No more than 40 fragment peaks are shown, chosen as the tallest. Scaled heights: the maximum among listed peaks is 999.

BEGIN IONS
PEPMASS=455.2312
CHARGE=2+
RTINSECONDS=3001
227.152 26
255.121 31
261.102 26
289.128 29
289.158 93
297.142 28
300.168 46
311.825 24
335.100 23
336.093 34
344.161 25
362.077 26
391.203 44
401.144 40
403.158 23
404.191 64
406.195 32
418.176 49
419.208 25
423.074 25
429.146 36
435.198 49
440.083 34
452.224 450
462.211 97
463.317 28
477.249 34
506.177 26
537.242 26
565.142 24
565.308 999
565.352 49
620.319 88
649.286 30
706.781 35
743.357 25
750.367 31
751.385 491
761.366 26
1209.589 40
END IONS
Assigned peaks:
ion	m/z
y2	289.158
internal WL	300.168
y3-NH3	435.198
y3	452.224
y4	565.308
y5	751.385
Shortlist:
1) SAWLYNR (99%)
Molecular formula: C42H60N12O11; Mass error: -2.9 ppm; Share of listed intensity explained: 64%; Bond coverage: 4 of 6; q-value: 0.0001; Species: Schizosaccharomyces pombe

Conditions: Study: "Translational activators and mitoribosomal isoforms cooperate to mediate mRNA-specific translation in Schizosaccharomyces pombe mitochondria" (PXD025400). Species: Schizosaccharomyces pombe 927. Conditions of this sample: material: mitochondria; extract: anti-cMyc immunoprecipitate. Proteins were digested with trypsin. Measured on timsTOF Pro.